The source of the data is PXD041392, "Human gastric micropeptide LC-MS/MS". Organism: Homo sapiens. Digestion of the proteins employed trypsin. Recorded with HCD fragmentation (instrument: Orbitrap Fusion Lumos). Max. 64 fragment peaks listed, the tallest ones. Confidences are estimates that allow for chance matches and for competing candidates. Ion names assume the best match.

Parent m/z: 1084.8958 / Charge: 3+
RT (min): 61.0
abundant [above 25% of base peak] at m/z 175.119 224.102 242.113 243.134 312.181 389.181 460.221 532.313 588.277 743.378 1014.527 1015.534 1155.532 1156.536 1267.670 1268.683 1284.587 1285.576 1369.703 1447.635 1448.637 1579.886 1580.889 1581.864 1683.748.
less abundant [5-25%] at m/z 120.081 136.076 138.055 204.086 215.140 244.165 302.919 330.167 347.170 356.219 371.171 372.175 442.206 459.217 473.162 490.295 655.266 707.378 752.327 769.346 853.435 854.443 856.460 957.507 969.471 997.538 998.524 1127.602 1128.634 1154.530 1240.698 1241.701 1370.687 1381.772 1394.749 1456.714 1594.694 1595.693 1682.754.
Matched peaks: no assignments
Possible sequences: none found
Precursor neutral mass: 3251.666 Da